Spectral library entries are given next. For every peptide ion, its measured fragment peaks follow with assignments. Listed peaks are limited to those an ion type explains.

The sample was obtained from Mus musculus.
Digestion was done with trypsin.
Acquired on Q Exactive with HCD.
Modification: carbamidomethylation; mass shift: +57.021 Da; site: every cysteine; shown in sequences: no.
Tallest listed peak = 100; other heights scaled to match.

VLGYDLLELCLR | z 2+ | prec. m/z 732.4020
102.055 | 6 <E immonium>
136.075 | 64 <Y immonium>
158.091 | 4 <y1-17>
171.113 | 8 <internal LG>
175.118 | 36 <y1>
185.164 | 73 <a2>
199.179 | 6 <internal LL-28>
201.123 | 7 <internal DL-28>
213.159 | 28 <b2>
221.090 | 6 <internal GY>
227.174 | 6 <internal LL>
229.117 | 4 <internal DL>
270.180 | 17 <b3>
279.097 | 5 <internal YD>
288.202 | 4 <y2>
336.117 | 6 <internal GYD>
448.232 | 16 <y3>
449.199 | 8 <internal LGYD>
561.318 | 31 <y4>
690.355 | 47 <y5>
803.437 | 47 <y6>
916.519 | 36 <y7>
1031.548 | 49 <y8>
1194.597 | 6 <y9>
1251.634 | 100 <y10>
Probability: 0.99